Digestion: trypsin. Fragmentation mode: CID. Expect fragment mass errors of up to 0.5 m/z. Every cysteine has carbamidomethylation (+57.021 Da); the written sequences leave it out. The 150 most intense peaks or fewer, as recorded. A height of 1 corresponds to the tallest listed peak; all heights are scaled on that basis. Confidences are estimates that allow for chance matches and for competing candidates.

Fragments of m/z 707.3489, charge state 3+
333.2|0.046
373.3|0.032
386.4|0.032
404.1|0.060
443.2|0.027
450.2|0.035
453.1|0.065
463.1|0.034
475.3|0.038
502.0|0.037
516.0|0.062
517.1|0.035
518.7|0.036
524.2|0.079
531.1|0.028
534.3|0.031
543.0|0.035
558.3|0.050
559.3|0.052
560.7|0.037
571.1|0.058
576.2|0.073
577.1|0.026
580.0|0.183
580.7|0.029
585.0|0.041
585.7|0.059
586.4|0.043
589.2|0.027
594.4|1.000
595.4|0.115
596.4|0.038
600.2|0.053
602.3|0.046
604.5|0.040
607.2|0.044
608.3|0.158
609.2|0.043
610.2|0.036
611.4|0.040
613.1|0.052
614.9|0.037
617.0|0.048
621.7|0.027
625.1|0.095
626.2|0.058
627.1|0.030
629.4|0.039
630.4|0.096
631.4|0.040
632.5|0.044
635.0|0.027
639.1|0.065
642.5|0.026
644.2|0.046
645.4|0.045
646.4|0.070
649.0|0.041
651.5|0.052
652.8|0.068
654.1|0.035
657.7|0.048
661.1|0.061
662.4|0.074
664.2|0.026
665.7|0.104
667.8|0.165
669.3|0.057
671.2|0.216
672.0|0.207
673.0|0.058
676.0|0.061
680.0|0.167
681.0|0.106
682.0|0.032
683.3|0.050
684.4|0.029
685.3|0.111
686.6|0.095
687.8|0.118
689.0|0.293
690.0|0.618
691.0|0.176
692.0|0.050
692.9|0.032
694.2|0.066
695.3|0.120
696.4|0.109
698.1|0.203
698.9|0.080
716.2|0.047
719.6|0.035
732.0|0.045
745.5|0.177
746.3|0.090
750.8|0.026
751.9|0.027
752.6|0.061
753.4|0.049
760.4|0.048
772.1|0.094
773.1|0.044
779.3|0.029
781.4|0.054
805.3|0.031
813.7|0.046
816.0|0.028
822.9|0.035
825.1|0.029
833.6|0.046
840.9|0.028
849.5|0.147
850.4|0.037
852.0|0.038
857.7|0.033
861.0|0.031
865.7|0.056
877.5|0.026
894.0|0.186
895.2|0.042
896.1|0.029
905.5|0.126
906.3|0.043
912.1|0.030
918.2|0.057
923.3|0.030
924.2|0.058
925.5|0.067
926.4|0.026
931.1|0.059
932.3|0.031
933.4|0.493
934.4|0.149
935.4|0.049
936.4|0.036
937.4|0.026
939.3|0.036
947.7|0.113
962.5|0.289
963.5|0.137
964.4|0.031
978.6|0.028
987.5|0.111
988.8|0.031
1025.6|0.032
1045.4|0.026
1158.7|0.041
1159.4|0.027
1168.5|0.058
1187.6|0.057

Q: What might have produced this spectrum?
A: ILFHDCFPQGCDASVLLK
Match probability: 99%
Alternatives: none found

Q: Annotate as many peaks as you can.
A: 594.4 (y11++); 933.4 (b7); 962.5 (y9); 580.0 (b9++); 745.5 (y7); 667.8 (y12++); 608.3 (b10++ or b5-H2O); 934.4 (b7 13C); 963.5 (y9 13C); 905.5 (y8); 947.7 (y16++); 987.5 (b17++); 630.4 (y6); 1187.6 (y11); 559.3 (y5); 906.3 (y8 13C); 631.4 (y6 13C)

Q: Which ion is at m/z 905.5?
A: It is y8 at m/z 905.5: the last 8 residues (CDASVLLK), charge 1+.

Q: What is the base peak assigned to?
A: m/z 594.4, ion y11++, the last 11 residues (PQGCDASVLLK), charge 2+.

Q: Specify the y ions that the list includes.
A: y5, y6, y7, y8, y9, y11, y12 and y16.